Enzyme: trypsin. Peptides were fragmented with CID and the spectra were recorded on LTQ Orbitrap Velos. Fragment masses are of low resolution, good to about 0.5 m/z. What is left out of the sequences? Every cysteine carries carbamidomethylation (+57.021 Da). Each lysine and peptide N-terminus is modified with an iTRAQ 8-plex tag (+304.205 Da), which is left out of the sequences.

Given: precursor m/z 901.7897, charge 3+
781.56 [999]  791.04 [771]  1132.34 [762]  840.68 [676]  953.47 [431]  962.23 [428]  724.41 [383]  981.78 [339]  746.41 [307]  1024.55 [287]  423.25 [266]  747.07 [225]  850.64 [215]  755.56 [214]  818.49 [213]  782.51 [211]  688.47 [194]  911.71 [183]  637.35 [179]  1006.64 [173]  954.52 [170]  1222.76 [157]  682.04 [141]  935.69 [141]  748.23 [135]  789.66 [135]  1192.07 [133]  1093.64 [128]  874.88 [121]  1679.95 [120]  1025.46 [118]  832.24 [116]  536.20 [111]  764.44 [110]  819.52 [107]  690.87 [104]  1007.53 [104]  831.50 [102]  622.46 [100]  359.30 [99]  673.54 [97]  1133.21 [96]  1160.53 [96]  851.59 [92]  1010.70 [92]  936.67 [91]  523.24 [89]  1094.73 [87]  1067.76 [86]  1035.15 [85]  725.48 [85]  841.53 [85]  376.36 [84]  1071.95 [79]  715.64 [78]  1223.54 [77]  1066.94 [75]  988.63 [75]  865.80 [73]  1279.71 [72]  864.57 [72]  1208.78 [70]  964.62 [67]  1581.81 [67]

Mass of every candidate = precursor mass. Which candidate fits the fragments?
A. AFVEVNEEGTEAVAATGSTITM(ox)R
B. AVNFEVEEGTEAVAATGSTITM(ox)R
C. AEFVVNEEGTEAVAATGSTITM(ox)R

Answer: A (AFVEVNEEGTEAVAATGSTITM(ox)R). Counting the matched b and y ions gives 16 for A, 14 for B and 14 for C.

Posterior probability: 90%
What each peak is:
* 376.36 = b1
* 423.25 = y3
* 523.24 = b2
* 536.20 = y4
* 622.46 = b3
* 637.35 = y5
* 690.87 = b10 2+
* 724.41 = y6
* 725.48 = y6 13C
* 746.41 = b11-H2O 2+
* 755.56 = b11 2+
* 764.44 = y7-NH3
* 781.56 = y7
* 782.51 = y7 13C
* 791.04 = b12 2+
* 831.50 = b13-H2O 2+
* 840.68 = b13 2+
* 850.64 = b5
* 851.59 = b5 13C
* 864.57 = y8-H2O
* 911.71 = b15 2+
* 953.47 = y9
* 954.52 = y9 13C
* 962.23 = b16 2+
* 964.62 = b6
* 981.78 = b17-H2O 2+
* 1006.64 = y10-H2O
* 1024.55 = y10
* 1025.46 = y10 13C
* 1093.64 = b7
* 1094.73 = b7 13C
* 1132.34 = b20-H2O 2+
* 1192.07 = b21 2+
* 1222.76 = b8
* 1279.71 = b9
* 1679.95 = b13